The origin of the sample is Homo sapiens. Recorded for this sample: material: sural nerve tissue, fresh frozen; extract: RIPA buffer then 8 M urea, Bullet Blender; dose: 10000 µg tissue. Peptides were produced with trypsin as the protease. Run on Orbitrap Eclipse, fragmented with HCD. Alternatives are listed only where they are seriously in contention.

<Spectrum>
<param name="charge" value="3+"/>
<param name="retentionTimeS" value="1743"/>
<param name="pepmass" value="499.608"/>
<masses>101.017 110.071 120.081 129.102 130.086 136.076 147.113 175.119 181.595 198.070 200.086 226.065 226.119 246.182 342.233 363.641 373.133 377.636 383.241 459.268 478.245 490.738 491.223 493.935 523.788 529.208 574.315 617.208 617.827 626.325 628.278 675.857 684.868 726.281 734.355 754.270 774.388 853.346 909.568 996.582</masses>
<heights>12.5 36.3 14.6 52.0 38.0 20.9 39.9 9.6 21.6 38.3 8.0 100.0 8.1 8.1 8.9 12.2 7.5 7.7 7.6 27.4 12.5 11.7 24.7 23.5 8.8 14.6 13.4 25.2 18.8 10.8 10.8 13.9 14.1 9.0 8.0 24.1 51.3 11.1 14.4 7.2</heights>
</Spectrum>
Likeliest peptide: KDEQSPELRPAVK
Assignment confidence: near certain, 99%
Modified residues: none
Chemical formula: C64H109N19O22
Matched intensity: 30%
Species: Homo sapiens
Observed mass: 1495.802 Da
Peak labels:
m/z 129.102: y1-H2O+
m/z 147.113: y1+
m/z 130.086: y1-NH3+
m/z 493.935: precursor-NH3+++
m/z 909.568: y8+
m/z 684.868: y12++
m/z 675.857: b12++
m/z 626.325: b11++
m/z 342.233: y6++
m/z 226.119: b2-H2O+
m/z 246.182: y2+
m/z 996.582: y9+